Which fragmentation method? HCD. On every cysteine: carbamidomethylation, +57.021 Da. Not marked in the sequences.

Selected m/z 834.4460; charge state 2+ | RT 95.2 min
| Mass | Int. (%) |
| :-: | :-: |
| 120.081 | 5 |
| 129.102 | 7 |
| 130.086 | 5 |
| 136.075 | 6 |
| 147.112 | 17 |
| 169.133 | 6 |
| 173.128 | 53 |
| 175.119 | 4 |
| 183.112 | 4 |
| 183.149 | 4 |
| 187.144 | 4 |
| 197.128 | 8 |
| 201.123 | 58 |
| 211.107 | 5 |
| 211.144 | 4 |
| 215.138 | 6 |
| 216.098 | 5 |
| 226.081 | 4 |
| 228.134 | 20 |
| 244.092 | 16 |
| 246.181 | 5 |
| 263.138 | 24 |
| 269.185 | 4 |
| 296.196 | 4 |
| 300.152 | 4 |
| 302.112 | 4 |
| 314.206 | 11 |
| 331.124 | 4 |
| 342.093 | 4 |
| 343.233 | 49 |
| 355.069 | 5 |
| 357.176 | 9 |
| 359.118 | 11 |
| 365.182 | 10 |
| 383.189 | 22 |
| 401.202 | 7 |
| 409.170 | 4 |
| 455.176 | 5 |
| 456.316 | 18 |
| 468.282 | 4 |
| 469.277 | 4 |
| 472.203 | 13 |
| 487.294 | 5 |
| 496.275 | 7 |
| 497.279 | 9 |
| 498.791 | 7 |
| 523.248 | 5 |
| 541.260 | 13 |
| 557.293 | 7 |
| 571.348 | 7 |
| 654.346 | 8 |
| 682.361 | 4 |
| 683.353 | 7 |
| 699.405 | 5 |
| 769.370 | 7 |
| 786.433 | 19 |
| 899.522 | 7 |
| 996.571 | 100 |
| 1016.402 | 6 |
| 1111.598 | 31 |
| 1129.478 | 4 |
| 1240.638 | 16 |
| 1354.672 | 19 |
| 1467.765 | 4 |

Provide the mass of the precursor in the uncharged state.
1666.877 Da, from (m/z − 1.00728) × 2.

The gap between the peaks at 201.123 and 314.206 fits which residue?
The match is leucine or isoleucine (L/I): gap 113.083, residue mass 113.084.

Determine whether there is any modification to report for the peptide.
No, none.

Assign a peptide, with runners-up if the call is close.
SLLNEDPLSQDLPVK
Estimated probability: 0.99

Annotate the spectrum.
y9 996.571
b2 201.123
a2 173.128
y3 343.233
y10 1111.598
internal LN 228.134
y12 1354.672
y7 786.433
y4 456.316
y1 147.112
y11 1240.638
internal NE 244.092
internal LNED 472.203
internal PLSQD 541.260
internal NED 359.118
b3 314.206
internal LNE 357.176
internal PLSQDL 654.346
internal PV 197.128
y5 571.348
y1-H2O 129.102
b7 769.370
b5 557.293
y9^2 498.791
y8 899.522
internal PV-CO 169.133
y6 699.405
y1-NH3 130.086
y2 246.181
internal SQ 216.098
b2-H2O 183.112
internal NE-H2O 226.081
internal PL-CO 183.149
internal PL 211.144
internal SQD 331.124
y13 1467.765
b3-H2O 296.196

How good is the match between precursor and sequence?
Taking 834.4462 as the calculated m/z, the error equals -0.2 ppm.